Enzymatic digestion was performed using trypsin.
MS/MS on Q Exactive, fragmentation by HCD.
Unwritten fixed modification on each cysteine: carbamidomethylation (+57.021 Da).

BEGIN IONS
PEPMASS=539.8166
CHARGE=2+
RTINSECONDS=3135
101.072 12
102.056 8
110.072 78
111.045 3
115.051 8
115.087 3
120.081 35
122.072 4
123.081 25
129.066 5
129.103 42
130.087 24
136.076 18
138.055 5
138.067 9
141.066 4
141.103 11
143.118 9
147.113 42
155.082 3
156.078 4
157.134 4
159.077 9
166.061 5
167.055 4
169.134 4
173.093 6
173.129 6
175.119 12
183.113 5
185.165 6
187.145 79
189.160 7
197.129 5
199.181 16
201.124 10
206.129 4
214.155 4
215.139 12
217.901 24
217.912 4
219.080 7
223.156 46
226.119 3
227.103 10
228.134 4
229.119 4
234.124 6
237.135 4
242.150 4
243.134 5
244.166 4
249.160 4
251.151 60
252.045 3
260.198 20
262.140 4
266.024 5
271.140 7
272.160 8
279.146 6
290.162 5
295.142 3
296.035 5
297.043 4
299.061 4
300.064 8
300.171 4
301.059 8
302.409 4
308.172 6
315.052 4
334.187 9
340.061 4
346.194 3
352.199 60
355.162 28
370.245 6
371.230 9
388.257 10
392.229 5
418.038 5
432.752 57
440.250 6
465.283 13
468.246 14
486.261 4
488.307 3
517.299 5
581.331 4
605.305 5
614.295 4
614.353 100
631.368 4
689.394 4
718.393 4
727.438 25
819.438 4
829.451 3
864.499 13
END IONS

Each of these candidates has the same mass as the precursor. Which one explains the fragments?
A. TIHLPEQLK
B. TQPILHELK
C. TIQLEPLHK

A

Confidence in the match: very strong
Assignments: {"y5": 614.353, "a2": 187.145, "immonium H": 110.072, "b3": 352.199, "int IH": 251.151, "y7 2+": 432.752, "int IH-CO": 223.156, "y1-H2O": 129.103, "y1": 147.113, "int PEQ": 355.162, "y6": 727.438, "y1-NH3": 130.087, "y2": 260.198, "int LPEQ": 468.246, "y7": 864.499, "b4": 465.283, "immonium Q": 101.072, "b2": 215.139, "int PE": 227.103, "y3": 388.257, "b3-H2O": 334.187, "y3-NH3": 371.230, "immonium E": 102.056, "y3-H2O": 370.245, "b2-H2O": 197.129, "y4": 517.299, "int QL": 242.150, "b7": 819.438, "int QL-CO": 214.155, "b6 2+": 346.194}